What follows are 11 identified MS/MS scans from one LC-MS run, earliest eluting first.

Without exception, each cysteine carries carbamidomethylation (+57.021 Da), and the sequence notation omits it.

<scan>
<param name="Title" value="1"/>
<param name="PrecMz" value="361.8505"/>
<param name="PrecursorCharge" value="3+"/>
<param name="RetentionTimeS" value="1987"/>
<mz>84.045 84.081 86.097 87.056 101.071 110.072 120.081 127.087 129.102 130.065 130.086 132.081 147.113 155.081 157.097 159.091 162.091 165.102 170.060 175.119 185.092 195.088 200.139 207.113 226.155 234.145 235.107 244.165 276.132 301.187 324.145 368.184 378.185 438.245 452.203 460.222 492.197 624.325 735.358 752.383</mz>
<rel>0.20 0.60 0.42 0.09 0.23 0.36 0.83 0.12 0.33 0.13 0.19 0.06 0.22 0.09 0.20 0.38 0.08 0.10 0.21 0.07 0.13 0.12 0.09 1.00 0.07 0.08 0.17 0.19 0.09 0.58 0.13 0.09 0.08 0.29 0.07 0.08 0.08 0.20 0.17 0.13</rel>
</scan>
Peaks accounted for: imm(E-H2O) 84.045, imm(K-NH3) 84.081, imm(F) 120.081, y(1)-H2O 129.102, y(1)-NH3 130.086, y(1) 147.113, a(2) 157.097, b(2) 185.092, y(6)-NH3 2+ 368.184, y(6)-NH3 735.358, y(6) 752.383
Best match: SPFEVYVDK
Chance of being right: 90%
Elemental formula: C51H74N10O16
Backbone bonds with an ion: 3 of 8
Order not shown by the fragments: S1-P2, E4-D8

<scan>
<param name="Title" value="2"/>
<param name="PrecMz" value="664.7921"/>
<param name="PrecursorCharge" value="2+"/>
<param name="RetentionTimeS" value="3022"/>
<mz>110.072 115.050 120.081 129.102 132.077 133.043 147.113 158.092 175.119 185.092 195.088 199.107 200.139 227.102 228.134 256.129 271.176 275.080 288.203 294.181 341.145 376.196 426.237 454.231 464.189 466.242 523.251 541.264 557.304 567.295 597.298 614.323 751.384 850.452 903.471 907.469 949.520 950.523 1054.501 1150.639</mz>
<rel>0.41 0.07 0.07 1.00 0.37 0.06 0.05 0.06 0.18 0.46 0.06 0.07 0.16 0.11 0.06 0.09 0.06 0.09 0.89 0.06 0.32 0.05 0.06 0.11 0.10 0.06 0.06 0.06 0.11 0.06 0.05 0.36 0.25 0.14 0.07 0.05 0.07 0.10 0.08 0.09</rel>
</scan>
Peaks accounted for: imm(F) 120.081, y(1)-H2O 129.102, imm(C(cam)) 133.043, y(1) 147.113, b(2) 275.080, y(2) 294.181, y(4) 567.295, y(8) 1054.501
Best match: NCPDQFCLFK
Chance of being right: 90%
Elemental formula: C58H85N15O17S2
Backbone bonds with an ion: 4 of 9
Order not shown by the fragments: N1-C2, P3-F6, C7-L8

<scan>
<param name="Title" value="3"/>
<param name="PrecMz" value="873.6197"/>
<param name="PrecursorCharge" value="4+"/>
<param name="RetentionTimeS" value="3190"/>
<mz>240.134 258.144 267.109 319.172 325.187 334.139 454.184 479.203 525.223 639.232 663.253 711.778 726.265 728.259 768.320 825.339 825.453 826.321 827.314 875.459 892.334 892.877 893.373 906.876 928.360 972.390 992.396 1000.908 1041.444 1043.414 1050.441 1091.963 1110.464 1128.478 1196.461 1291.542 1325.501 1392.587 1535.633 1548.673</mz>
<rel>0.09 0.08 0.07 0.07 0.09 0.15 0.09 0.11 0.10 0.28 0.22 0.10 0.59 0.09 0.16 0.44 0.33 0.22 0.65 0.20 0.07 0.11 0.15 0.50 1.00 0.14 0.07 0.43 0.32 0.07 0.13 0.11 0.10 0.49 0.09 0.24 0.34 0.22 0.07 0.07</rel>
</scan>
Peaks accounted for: int. GVT-H2O 240.134, int. GVT 258.144, int. HE 267.109, y(3) 319.172, int. PIN 325.187, b(4) 454.184, y(4) 479.203, b(5) 525.223, y(5) 639.232, b(12) 2+ 663.253, b(13) 2+ 711.778, y(6) 726.265, b(14) 2+ 768.320, b(15) 2+ 825.339, y(7) 827.314, b(16) 2+ 906.876, y(8) 928.360, b(17) 2+ 972.390, b(18)-NH3 2+ 992.396, b(18) 2+ 1000.908, y(9) 1041.444, b(19) 2+ 1050.441, b(20)-H2O 2+ 1091.963, y(10)-H2O 1110.464, y(10) 1128.478, b(11) 1196.461, y(11) 1291.542, b(12) 1325.501, y(12) 1392.587, b(14) 1535.633, y(14) 1548.673
Best match: GCVHATSCGHEEPINYMGVTYSLTTSCCSGR
Chance of being right: 99%
Elemental formula: C141H219N43O51S5
Backbone bonds with an ion: 20 of 30
Protein match: Sperm acrosome associated 4 (SPACA4, A0AC11BX73)
Order not shown by the fragments: G1-H4, T6-E11, S29-R31

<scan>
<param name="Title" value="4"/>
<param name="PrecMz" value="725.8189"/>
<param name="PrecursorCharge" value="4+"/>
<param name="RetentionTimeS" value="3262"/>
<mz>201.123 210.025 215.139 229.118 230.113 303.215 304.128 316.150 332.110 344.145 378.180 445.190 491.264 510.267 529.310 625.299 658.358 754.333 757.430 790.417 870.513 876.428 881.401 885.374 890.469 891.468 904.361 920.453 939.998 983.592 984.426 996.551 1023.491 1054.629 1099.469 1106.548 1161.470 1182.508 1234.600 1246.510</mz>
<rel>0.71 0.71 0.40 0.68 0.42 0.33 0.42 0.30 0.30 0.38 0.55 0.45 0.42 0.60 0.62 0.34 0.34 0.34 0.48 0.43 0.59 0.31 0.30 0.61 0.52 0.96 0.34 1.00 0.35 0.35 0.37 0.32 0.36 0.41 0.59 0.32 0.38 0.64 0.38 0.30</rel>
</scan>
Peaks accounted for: a(2) 201.123, b(2) 229.118, b(3) 316.150, int. EDS 332.110, y(4) 510.267, y(6) 754.333, y(7) 885.374, y(9) 1099.469, y(10)-CH4SO 1182.508, y(10) 1246.510
Best match: IDSLMENDREQSHVM(+15.99)DVMEDSFTR
Chance of being right: 85%
Elemental formula: C117H186N34O46S3
Backbone bonds with an ion: 7 of 23
Order not shown by the fragments: I1-D2, L4-V14, D16-V17, E19-D20, S21-R24

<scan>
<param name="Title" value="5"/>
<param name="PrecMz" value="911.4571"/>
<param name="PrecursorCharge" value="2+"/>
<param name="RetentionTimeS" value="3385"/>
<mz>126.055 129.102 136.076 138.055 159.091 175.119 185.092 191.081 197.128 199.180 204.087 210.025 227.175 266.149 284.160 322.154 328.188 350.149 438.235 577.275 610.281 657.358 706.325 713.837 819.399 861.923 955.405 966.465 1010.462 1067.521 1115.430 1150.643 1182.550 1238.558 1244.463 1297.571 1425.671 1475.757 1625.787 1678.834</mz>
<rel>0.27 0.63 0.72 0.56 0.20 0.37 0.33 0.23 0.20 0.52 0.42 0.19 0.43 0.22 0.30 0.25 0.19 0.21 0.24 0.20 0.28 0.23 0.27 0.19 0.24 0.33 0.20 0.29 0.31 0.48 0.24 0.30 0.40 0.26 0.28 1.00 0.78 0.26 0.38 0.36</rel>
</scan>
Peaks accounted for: y(1) 175.119, b(2) 197.128, b(3)-H2O 266.149, b(3) 284.160, y(4) 577.275, y(5) 706.325, y(6) 819.399, y(14) 2+ 861.923, y(7) 966.465, y(8) 1067.521, y(9) 1182.550, y(10) 1297.571, y(11) 1425.671, y(13) 1625.787
Best match: VPSIKDDTFIEECLR
Chance of being right: 99%
Elemental formula: C79H128N20O27S
Backbone bonds with an ion: 12 of 14
Order not shown by the fragments: E12-L14

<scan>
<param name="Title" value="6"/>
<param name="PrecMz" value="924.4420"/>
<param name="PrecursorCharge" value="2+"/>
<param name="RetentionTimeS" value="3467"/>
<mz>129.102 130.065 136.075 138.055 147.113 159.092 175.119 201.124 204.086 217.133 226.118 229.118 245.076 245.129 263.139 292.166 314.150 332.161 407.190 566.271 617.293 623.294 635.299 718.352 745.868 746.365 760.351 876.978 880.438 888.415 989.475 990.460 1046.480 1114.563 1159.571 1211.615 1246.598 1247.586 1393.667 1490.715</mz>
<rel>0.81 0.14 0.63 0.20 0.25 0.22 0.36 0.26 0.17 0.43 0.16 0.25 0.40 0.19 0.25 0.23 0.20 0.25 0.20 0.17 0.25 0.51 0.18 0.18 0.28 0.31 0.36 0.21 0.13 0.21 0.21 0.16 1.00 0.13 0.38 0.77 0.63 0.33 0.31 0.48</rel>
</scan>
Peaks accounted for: imm(Y) 136.075, y(1) 175.119, int. SL 201.124, int. PF-CO 217.133, b(2) 245.076, int. PF 245.129, int. PFS-H2O 314.150, int. PFS 332.161, y(4) 566.271, y(5) 623.294, y(13) 2+ 745.868, y(13) 2+ isotope 746.365, y(6) 760.351, y(7) 888.415, y(8) 989.475, y(9) 1046.480, y(10) 1159.571, y(11) 1246.598, y(12) 1393.667, y(13) 1490.715
Best match: EDLPFSLGTQHGPYMR
Chance of being right: 99%
Elemental formula: C82H122N22O25S
Backbone bonds with an ion: 12 of 15
Order not shown by the fragments: E1-D2, P13-M15
Probable co-eluting peptide: EVYKDPPLWAWEANK (2+, m/z 923.46): y(1) 147.113, b(2) 229.118, b(5) 635.299, y(6) 718.352, y(9) 1114.563, y(10) 1211.615

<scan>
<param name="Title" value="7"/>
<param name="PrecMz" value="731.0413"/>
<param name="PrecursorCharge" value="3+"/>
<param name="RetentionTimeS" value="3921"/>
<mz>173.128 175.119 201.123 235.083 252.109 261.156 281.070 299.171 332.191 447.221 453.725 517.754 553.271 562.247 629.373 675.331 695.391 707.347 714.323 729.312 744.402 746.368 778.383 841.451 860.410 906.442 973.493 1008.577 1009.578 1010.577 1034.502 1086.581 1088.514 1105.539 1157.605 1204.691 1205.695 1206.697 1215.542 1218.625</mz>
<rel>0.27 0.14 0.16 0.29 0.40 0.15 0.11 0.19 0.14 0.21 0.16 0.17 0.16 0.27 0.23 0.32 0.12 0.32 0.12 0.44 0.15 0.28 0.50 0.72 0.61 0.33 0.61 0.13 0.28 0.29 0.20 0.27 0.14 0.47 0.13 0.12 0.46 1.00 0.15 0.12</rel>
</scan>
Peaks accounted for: int. HN 252.109, y(2) 261.156, int. INA 299.171, y(3) 332.191, y(4) 447.221, b(8) 2+ 453.725, b(9) 2+ 517.754, b(10) 2+ 553.271, y(5) 562.247, y(6) 675.331, b(6) 707.347, y(7) 746.368, b(7) 778.383, y(8) 860.410, b(8) 906.442, y(9) 973.493, b(9) 1034.502, y(10) 1086.581, b(10)-NH3 1088.514, b(10) 1105.539, y(11) 1157.605, b(11) 1218.625
Best match: LVHNNEAQQAIINALDDANK
Chance of being right: 99%
Elemental formula: C92H151N29O33
Backbone bonds with an ion: 13 of 19
Order not shown by the fragments: L1-E6, N19-K20

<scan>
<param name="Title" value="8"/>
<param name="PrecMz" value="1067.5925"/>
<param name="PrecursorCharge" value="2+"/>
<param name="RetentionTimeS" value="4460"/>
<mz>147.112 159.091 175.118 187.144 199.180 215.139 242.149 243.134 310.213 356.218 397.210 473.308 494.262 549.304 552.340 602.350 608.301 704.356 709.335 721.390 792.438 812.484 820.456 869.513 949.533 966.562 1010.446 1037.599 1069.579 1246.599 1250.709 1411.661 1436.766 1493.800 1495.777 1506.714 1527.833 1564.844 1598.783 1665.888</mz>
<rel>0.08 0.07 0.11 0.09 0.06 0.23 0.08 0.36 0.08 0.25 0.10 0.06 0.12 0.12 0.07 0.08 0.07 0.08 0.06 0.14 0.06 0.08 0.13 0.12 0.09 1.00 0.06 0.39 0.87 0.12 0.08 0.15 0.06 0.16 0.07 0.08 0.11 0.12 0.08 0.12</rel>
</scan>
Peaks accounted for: y(1) 147.112, a(2) 215.139, b(2) 243.134, b(3) 356.218, int. GPIE 397.210, y(4) 473.308, int. PGPIE 494.262, b(5)-H2O 552.340, y(5) 602.350, int. PGPIEN 608.301, y(7) 812.484, y(8) 869.513, y(9)-NH3 949.533, y(9) 966.562, y(10) 1037.599, y(12) 1250.709, y(14) 1436.766, y(15) 1493.800, y(16) 1564.844, y(17) 1665.888
Best match: EIIITAGGENVAPGPIENLVK
Chance of being right: 99%
Elemental formula: C95H160N24O31
Backbone bonds with an ion: 14 of 20
Order not shown by the fragments: E1-I2, G8-E9, N10-V11, P15-I16, N18-V20

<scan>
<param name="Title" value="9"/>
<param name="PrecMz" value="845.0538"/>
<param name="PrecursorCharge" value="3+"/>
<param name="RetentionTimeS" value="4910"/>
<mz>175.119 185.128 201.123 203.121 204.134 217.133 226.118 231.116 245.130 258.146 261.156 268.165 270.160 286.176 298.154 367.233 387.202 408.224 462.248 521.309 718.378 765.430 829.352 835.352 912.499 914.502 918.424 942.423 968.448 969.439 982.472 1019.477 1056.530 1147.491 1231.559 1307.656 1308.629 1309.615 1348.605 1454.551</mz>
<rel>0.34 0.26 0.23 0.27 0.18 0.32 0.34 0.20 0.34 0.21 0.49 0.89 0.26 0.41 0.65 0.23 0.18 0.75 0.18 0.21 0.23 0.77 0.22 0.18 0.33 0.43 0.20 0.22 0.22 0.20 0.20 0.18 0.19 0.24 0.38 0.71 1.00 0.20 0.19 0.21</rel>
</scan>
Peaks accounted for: y(2) 204.134, y(3) 261.156, b(2)-NH3 298.154, y(4) 408.224, b(3) 462.248, y(5) 521.309, y(7) 765.430, y(8) 912.499
Best match: WKFCSESDHANCVFPFIFGGK
Chance of being right: 90%
Elemental formula: C117H161N29O31S2
Backbone bonds with an ion: 7 of 20
Order not shown by the fragments: W1-F3, C4-V13, P15-F16, G20-K21

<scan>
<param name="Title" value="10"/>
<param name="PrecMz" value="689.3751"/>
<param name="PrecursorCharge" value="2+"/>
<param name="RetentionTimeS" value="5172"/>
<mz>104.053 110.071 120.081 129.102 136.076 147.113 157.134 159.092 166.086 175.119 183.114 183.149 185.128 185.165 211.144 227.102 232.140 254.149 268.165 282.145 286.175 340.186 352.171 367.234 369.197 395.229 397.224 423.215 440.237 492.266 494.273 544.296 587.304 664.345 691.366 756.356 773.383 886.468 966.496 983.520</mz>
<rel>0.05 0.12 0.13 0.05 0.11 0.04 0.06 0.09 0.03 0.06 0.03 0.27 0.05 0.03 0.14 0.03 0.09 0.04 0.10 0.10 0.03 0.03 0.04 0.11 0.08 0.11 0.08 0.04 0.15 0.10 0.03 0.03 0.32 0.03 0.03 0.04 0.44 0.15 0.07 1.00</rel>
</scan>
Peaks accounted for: imm(H) 110.071, imm(F) 120.081, int. AL-CO 157.134, imm(W) 159.092, y(1) 175.119, a(2) 183.114, int. LP-CO 183.149, int. AL 185.128, int. LP 211.144, y(2) 232.140, a(3) 254.149, b(3) 282.145, y(3)-NH3 352.171, a(4) 367.234, y(3) 369.197, b(4) 395.229, int. PLW 397.224, y(4) 440.237, y(8) 2+ 492.266, y(5) 587.304, y(6)-NH3 756.356, y(6) 773.383, y(7) 886.468, y(8)-NH3 966.496, y(8) 983.520
Best match: (-17.03)-QVALPLWFAHGR
Chance of being right: 99%
Elemental formula: C67H96N18O14
Backbone bonds with an ion: 9 of 11
Order not shown by the fragments: Q1-A3

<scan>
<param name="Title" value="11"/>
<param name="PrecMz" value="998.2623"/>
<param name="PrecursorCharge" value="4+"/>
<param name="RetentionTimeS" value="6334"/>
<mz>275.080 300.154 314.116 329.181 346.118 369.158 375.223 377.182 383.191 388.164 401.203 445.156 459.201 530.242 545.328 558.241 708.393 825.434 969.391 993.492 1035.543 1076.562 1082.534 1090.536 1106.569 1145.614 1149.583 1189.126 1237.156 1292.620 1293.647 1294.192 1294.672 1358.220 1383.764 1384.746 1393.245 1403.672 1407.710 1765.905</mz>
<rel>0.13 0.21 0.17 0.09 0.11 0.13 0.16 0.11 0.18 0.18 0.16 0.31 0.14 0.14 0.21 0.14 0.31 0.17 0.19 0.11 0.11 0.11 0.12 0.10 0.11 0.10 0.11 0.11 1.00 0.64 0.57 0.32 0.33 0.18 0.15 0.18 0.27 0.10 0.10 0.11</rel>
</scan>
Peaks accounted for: b(3) 300.154, int. VTQ 329.181, int. ACN 346.118, y(3) 375.223, int. TQF 377.182, b(4)-H2O 383.191, int. CNL 388.164, b(4) 401.203, int. ACNL 459.201, y(5) 545.328, y(6) 708.393, y(19) 2+ 1076.562, y(22) 2+ 1237.156, y(12) 1383.764, y(25)-NH3 2+ 1384.746, y(25) 2+ 1393.245
Best match: AEVTQFAACNLAQIPSHAVMVRPDTNIFTVYGLLDK
Chance of being right: 90%
Elemental formula: C178H281N47O53S2
Backbone bonds with an ion: 9 of 35
Order not shown by the fragments: A1-V3, Q5-L11, A12-I14, P15-H17, A18-D24, T25-V30, G32-L33, L34-K36

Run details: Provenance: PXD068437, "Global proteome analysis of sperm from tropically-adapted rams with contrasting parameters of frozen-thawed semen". Sample species: Ovis aries. Label-free shotgun proteomics of sperm from tropically adapted hair rams classified as high or low semen freezability based on the loss of post-thaw motility. Each ram contributed two pooled sperm samples, from odd- and even-numbered collection days, each run in technical duplicate. The aim was to find proteins linked to sperm cryotolerance. Proteins were proteolysed with trypsin. Acquisition was done on Q Exactive Plus.